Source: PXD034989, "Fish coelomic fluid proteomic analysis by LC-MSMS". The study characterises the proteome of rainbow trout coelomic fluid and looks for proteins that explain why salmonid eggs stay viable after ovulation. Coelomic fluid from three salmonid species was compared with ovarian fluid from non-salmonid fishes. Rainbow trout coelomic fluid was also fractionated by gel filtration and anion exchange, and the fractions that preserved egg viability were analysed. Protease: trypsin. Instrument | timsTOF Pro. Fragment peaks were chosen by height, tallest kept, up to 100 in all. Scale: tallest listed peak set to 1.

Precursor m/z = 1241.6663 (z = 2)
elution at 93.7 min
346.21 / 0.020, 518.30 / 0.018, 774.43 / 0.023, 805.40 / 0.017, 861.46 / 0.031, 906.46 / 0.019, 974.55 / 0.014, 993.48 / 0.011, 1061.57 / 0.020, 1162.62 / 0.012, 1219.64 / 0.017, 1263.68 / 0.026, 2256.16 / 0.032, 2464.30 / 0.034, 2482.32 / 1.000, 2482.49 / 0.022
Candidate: LLSGFTADTSLLTTSISSEVLAQK
Confidence: very strong
Modifications: none
Molecular formula: C109H184N26O39
Monoisotopic mass: 2481.3214 Da
Bonds covered: 12 of 23
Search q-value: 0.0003
Source protein: Alpha-2-macroglobulin-like isoform X1 (LOC113115114, A0A6P6R097)
Protein positions: 1345-1368
Peaks accounted for: 346.21 y3 | 518.30 b5 | 774.43 y7 | 805.40 b8 | 861.46 y8 | 906.46 b9 | 974.55 y9 | 993.48 b10 | 1061.57 y10 | 1162.62 y11 | 1219.64 b12 | 1263.68 y12 | 2256.16 y22 | 2482.32 prec